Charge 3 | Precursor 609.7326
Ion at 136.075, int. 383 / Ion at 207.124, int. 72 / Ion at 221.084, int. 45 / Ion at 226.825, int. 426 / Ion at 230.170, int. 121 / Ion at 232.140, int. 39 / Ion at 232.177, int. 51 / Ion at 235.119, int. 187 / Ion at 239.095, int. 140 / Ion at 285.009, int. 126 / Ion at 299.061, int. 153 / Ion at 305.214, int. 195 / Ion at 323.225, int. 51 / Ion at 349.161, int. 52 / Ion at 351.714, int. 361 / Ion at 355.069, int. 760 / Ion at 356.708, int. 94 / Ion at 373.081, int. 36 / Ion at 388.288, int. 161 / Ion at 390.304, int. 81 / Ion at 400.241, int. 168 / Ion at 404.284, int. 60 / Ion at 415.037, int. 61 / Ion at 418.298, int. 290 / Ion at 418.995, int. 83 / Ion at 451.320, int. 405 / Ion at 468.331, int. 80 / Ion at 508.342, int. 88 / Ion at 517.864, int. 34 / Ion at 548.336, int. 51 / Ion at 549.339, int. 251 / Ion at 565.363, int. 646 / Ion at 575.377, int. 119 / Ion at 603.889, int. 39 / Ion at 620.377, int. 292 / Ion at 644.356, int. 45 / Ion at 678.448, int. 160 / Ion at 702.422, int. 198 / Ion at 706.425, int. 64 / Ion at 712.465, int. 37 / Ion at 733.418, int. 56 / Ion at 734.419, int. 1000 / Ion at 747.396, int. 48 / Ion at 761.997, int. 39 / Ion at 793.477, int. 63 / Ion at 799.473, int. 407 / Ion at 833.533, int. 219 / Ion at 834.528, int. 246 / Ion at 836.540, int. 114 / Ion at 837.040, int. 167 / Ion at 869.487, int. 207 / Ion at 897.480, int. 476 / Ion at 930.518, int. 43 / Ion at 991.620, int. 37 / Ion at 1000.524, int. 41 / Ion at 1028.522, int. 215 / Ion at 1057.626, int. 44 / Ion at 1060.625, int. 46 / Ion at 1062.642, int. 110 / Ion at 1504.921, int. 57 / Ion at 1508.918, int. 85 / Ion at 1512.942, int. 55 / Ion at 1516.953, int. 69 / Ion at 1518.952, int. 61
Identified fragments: y1 (451.320), y2 (508.342), y4 (678.448), y5 (793.477), y7 (991.620), y8 2+ (712.465), b1 (404.284), b3 2+ (468.331), b4 2+ (517.864), b5 2+ (575.377), b6 2+ (603.889), cleaved tag (305.214)
Best hit: (tmtpro)-VK(tmtpro)VVN(deam)GLGK(tmtpro)
P(correct): 90%
Modified residues: a TMTpro tag on the N-terminus, a TMTpro tag on K2, deamidation on N5 and a TMTpro tag on K9
Elemental formula: C65[13C]21H150N14[15N]6O21
Error: -2.8 ppm
Intensity explained: 12%
Bond coverage: 8 of 8
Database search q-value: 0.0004
Measured neutral mass: 1826.176 Da
Residues whose order the peaks leave open: none

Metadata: Enzyme used for proteolysis: trypsin. MS instrument: Orbitrap Fusion Lumos.